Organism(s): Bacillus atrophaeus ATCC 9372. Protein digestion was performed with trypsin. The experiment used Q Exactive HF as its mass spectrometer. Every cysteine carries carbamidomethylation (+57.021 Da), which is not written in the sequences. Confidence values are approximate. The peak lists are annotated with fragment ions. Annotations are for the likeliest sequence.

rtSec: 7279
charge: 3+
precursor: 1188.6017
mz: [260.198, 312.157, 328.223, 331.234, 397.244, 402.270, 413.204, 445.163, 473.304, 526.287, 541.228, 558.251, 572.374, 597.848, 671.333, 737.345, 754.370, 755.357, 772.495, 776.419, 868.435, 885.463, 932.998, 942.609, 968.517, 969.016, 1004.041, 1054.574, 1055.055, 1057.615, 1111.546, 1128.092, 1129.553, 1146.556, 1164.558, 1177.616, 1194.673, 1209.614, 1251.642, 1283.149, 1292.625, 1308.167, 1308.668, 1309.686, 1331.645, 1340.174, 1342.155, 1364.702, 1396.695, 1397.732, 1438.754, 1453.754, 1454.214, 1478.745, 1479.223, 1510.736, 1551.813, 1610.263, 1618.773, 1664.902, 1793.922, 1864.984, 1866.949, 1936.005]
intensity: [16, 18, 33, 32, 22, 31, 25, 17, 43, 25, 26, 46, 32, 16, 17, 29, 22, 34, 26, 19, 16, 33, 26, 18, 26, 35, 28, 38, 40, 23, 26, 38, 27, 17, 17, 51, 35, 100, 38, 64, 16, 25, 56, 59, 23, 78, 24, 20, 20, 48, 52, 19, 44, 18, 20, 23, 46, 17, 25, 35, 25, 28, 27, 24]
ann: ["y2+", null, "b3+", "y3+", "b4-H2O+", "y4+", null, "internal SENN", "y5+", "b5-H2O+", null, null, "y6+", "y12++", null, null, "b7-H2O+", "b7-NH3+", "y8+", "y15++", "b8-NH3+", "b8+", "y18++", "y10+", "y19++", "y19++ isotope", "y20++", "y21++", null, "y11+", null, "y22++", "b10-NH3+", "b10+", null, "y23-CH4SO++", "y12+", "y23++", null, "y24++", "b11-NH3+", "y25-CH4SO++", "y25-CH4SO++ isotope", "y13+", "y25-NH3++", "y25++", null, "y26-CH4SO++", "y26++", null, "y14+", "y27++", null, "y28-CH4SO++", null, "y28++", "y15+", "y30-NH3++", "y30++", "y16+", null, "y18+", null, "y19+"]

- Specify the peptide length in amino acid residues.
  33 residues.

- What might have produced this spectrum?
  TIISENNLNFYM(ox)TAAAELLEDHDAVTVVAAAIK, near certain

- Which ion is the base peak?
  Ion: y23++. m/z: 1209.614. Corresponds to the last 23 residues (YMTAAAELLEDHDAVTVVAAAIK), charge 2+.

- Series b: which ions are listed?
  b3, b8 and b10.